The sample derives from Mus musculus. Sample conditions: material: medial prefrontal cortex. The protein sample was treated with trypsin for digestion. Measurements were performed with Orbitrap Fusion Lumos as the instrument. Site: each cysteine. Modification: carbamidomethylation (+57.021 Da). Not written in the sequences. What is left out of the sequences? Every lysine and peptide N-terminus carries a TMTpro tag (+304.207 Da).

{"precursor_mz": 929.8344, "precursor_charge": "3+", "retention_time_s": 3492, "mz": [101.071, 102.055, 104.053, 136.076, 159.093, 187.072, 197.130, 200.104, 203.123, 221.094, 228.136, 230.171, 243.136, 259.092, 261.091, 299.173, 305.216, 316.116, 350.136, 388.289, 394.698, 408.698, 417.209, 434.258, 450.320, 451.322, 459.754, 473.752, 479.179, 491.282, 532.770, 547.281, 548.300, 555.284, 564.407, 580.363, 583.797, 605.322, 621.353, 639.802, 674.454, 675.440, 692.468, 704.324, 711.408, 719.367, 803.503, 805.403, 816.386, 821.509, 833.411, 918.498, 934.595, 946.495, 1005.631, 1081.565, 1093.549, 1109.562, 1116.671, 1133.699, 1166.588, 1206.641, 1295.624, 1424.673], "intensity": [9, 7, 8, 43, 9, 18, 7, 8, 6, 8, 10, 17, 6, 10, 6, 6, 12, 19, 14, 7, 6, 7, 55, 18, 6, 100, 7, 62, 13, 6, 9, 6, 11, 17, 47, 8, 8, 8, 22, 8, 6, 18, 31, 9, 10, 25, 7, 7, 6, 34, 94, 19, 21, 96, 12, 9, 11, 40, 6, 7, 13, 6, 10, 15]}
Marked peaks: 451.322: y(1) | 946.495: b(7) | 833.411: b(6) | 564.407: y(2) | 136.076: Imm-Y | 1109.562: b(8) | 821.509: y(4) | 692.468: y(3) | 719.367: b(5) | 934.595: y(5) | 918.498: a(7) | 316.116: int. GEE | 434.258: b(1) | 187.072: int. GE | 675.440: y(3)-NH3 | 1424.673: b(11) | 350.136: int. YGE | 479.179: int. YGEE | 1166.588: b(9) | 1005.631: y(6) | 305.216: whole tag | 548.300: b(3) | 228.136: int. NL | 259.092: int. EE | 1295.624: b(10) | 101.071: Imm-Q | 1081.565: a(8) | 221.094: int. YG | 200.104: int. QA | 104.053: Imm-M | 605.322: b(4) | 102.055: Imm-E | 803.503: y(4)-H2O | 1133.699: y(7) | 1116.671: y(7)-NH3 | 491.282: b(2) | 816.386: b(6)-NH3 | 674.454: y(3)-H2O | 243.136: int. LE | 261.091: int. EM | 299.173: int. VQA
Putative peptide: EGGGNNLYGEEMVQALEQLK
Match probability: 90%
Elemental formula: C108[13C]14H197N27[15N]4O40S
Calculated monoisotopic mass: 2786.4406 Da
Matched intensity: 73%
Bond coverage: 18 of 19
Neutral mass: 2786.481 Da